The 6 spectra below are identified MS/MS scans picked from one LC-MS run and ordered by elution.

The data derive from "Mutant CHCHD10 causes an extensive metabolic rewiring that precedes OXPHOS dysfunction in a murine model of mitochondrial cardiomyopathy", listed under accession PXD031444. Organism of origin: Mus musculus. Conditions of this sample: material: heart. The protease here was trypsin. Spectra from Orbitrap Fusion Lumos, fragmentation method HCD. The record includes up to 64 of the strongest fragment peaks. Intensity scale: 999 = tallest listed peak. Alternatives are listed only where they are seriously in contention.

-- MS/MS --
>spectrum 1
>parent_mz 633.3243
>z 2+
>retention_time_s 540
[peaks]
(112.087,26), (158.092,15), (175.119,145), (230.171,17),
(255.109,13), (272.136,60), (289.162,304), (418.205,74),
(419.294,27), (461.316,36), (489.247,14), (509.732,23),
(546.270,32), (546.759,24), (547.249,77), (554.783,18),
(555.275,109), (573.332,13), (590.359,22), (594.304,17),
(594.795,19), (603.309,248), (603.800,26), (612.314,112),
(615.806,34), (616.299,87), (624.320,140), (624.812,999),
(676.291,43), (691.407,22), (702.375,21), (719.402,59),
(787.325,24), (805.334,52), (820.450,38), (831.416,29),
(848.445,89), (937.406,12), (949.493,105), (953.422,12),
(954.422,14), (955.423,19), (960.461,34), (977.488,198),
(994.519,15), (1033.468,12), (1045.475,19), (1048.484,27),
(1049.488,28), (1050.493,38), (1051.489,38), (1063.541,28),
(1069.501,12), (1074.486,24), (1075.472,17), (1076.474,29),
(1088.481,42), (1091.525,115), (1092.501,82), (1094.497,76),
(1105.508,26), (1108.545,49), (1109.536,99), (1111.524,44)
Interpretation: [TMTpro]-REEEENR - 99%
Theoretical neutral mass: 1264.6332 Da; Cleavages seen: 6 of 6; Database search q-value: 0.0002
Annotated peaks: 112.087 -> immonium R-NH3, 158.092 -> y1-NH3, 175.119 -> y1, 272.136 -> y2-NH3, 289.162 -> y2, 418.205 -> y3, 461.316 -> b1, 489.247 -> b5^2, 546.270 -> b6^2, 547.249 -> y4, 573.332 -> b2-NH3, 590.359 -> b2, 624.320 -> prec-H2O^2, 624.812 -> prec-NH3^2, 676.291 -> y5, 691.407 -> a3, 702.375 -> b3-NH3, 719.402 -> b3, 787.325 -> y6-H2O, 805.334 -> y6, 820.450 -> a4, 831.416 -> b4-NH3, 848.445 -> b4, 949.493 -> a5, 960.461 -> b5-NH3, 977.488 -> b5, 1063.541 -> a6, 1091.525 -> b6

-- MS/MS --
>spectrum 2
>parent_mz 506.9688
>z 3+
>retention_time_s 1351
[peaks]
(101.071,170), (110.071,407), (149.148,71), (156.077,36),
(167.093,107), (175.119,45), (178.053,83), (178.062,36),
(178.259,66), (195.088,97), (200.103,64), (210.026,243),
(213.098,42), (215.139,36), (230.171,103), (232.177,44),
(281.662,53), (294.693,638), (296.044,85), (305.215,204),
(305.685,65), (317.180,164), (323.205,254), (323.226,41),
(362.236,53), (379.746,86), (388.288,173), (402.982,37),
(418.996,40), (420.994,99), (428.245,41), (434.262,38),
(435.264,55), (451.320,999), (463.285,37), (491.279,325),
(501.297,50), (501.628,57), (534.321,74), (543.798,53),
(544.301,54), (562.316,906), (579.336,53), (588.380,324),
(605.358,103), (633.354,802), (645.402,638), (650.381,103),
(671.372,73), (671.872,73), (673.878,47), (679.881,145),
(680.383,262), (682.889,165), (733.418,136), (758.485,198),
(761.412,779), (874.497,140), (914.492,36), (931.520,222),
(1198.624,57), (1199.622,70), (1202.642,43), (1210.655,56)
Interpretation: [TMTpro]-GEAAQLGHK[TMTpro] - 99%
Theoretical neutral mass: 1517.8811 Da; Cleavages seen: 8 of 8; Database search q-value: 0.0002; Source protein: Talin-2 (Tln2, Q71LX4); Position in protein: 1725-1733
Annotated peaks: 101.071 -> immonium Q, 110.071 -> immonium H, 167.093 -> internal-GH-CO, 195.088 -> internal-GH, 200.103 -> internal-AQ, 294.693 -> y2^2, 305.215 -> whole tag, 323.205 -> y3^2, 362.236 -> b1, 379.746 -> y4^2, 435.264 -> y5-NH3^2, 451.320 -> y1, 463.285 -> a2, 491.279 -> b2, 501.297 -> prec-NH3^3, 501.628 -> prec-NH3^3 isotope, 534.321 -> a3, 544.301 -> b3-H2O, 562.316 -> b3, 579.336 -> y8^2, 588.380 -> y2, 605.358 -> a4, 633.354 -> b4, 645.402 -> y3, 733.418 -> a5, 758.485 -> y4, 761.412 -> b5, 874.497 -> b6, 914.492 -> b7-NH3, 931.520 -> b7

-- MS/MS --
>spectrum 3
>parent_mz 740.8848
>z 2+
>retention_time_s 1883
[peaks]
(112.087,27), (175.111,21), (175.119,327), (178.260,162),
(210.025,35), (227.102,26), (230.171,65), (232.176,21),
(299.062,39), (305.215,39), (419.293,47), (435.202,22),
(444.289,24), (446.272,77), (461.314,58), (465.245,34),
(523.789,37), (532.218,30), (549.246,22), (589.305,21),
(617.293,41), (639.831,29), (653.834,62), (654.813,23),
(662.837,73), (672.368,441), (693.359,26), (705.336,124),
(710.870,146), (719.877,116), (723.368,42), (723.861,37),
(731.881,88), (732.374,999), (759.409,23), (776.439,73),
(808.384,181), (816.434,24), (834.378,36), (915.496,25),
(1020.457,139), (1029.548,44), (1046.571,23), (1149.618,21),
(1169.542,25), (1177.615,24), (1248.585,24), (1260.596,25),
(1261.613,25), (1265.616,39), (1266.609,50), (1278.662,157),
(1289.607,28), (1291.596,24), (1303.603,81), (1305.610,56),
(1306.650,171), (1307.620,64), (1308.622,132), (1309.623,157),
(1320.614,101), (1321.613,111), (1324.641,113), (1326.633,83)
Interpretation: [TMTpro]-RWEGVNMER - 99%
Theoretical neutral mass: 1479.7577 Da; Cleavages seen: 7 of 8; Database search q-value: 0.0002; Source protein: Electron transfer flavoprotein-ubiquinone oxidoreductase, mitochondrial (Etfdh, Q921G7); Position in protein: 55-63
Annotated peaks: 112.087 -> immonium R-NH3, 175.119 -> y1, 305.215 -> whole tag, 435.202 -> y3, 461.314 -> b1, 523.789 -> b6^2, 532.218 -> y4-NH3, 549.246 -> y4, 589.305 -> b7^2, 653.834 -> b8^2, 705.336 -> y6, 731.881 -> prec-H2O^2, 732.374 -> prec-NH3^2, 759.409 -> b3-NH3, 776.439 -> b3, 816.434 -> b4-NH3, 834.378 -> y7, 915.496 -> b5-NH3, 1020.457 -> y8, 1029.548 -> b6-NH3, 1046.571 -> b6, 1149.618 -> a7, 1177.615 -> b7, 1278.662 -> a8, 1306.650 -> b8

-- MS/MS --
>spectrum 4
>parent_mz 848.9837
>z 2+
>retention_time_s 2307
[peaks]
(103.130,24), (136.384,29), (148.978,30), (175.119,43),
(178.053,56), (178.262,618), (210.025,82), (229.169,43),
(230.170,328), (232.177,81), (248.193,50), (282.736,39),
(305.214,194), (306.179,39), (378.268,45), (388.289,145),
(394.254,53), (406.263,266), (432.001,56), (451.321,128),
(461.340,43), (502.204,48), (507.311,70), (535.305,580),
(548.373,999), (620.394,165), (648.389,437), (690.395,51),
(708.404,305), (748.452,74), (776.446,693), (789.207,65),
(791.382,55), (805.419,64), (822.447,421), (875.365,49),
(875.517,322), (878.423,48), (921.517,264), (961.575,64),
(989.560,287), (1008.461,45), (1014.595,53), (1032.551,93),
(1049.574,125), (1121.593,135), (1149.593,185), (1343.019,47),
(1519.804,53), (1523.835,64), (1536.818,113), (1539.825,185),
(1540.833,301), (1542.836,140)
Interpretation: [TMTpro]-TEIQVNC[Carbamidomethyl]PK[TMTpro] - 99%
Theoretical neutral mass: 1695.9475 Da; Cleavages seen: 8 of 8; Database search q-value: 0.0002; Source protein: Synaptophysin-like protein 1 (Sypl1, O09117); Position in protein: 58-66
Annotated peaks: 305.214 -> whole tag, 378.268 -> a1, 406.263 -> b1, 451.321 -> y1, 502.204 -> internal-QVNC[Carbamidomethyl], 507.311 -> a2, 535.305 -> b2, 548.373 -> y2, 620.394 -> a3, 648.389 -> b3, 690.395 -> y3-H2O, 708.404 -> y3, 748.452 -> a4, 776.446 -> b4, 805.419 -> y4-NH3, 822.447 -> y4, 875.517 -> b5, 921.517 -> y5, 989.560 -> b6, 1032.551 -> y6-NH3, 1049.574 -> y6, 1121.593 -> a7, 1149.593 -> b7

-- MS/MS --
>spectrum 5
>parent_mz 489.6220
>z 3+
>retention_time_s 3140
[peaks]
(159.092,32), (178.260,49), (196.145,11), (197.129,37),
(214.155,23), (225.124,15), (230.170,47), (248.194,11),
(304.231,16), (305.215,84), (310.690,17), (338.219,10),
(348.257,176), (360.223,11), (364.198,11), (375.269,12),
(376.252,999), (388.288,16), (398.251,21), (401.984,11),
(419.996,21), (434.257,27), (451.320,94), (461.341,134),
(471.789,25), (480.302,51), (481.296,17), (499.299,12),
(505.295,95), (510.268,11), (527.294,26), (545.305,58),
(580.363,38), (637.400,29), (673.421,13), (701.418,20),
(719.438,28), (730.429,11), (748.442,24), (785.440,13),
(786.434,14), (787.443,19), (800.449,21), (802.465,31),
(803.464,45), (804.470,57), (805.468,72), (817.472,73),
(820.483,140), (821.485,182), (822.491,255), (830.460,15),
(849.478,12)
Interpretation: [TMTpro]-EAPVEWK[TMTpro] - 90%
Theoretical neutral mass: 1465.8426 Da; Cleavages seen: 5 of 6; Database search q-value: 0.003; Source protein: Obscurin (Obscn, A2AAJ9); Position in protein: 3732-3738
Annotated peaks: 159.092 -> immonium W, 305.215 -> whole tag, 310.690 -> y2-NH3^2, 434.257 -> b1, 451.320 -> y1, 505.295 -> b2, 637.400 -> y2, 673.421 -> a4, 701.418 -> b4, 802.465 -> a5, 830.460 -> b5

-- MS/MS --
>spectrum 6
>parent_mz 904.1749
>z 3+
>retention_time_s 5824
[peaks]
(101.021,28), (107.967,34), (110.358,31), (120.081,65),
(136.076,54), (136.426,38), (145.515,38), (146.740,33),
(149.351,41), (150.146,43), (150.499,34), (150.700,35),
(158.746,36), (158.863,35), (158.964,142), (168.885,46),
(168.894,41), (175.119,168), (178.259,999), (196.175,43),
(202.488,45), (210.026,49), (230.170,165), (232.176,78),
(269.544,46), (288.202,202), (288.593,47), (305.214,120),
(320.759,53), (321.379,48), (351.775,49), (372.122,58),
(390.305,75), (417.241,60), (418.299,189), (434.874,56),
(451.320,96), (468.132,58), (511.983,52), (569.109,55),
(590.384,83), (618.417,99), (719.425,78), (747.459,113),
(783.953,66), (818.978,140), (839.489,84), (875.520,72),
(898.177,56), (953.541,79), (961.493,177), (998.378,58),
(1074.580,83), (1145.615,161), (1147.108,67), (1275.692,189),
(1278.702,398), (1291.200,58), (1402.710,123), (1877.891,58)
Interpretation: [TMTpro]-ISLEK[TMTpro]EEQALSSLQEELR - 99%
Theoretical neutral mass: 2709.5046 Da; Cleavages seen: 12 of 17; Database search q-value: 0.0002; Source protein: Cell cycle progression protein 1 (Ccpg1, Q640L3); Position in protein: 311-328
Annotated peaks: 175.119 -> y1, 288.202 -> y2, 305.214 -> whole tag, 390.305 -> a1, 417.241 -> y3, 418.299 -> b1, 590.384 -> b5^2, 618.417 -> b3, 719.425 -> b7^2, 747.459 -> b4, 818.978 -> b9^2, 875.520 -> b10^2, 898.177 -> prec-H2O^3, 953.541 -> b12-H2O^2, 961.493 -> y8, 1074.580 -> y9, 1145.615 -> y10, 1147.108 -> y17^2, 1402.710 -> y12